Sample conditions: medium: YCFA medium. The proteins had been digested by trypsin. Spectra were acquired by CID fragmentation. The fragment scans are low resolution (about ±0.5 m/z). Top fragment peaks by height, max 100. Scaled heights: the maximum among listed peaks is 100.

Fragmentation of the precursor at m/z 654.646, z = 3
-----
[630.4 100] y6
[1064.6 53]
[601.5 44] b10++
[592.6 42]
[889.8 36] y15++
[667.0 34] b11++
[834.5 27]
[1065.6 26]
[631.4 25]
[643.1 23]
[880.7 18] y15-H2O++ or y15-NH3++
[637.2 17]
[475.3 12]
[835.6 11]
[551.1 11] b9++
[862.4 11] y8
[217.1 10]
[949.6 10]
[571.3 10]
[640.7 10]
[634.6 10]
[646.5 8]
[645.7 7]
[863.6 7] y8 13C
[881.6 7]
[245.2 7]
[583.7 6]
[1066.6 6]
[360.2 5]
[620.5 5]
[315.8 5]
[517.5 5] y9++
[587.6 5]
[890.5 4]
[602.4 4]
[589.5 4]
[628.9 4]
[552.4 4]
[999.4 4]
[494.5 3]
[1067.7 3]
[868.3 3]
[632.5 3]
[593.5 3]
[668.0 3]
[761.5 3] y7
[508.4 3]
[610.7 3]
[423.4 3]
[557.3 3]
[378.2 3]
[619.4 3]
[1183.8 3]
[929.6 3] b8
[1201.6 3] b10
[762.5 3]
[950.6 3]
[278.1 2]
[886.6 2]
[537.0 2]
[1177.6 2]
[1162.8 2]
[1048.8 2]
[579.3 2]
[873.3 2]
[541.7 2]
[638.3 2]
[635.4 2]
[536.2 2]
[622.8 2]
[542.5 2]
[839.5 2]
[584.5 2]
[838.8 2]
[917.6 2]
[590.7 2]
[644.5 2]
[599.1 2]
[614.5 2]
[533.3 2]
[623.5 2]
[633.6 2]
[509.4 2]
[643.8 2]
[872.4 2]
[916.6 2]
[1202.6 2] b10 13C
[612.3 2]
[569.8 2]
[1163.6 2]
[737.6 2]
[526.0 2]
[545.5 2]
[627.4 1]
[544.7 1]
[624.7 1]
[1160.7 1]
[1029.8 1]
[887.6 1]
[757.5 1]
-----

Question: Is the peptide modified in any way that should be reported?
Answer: Yes, it bears carbamylation on K9.

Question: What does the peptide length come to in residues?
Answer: Peptide length = 17 residues.

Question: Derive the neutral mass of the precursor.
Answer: 1960.916 Da, obtained as 3 × (m/z − 1.00728).

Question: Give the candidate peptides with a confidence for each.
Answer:
1. AITDYHEVK(carb)TMPADEAK: 85%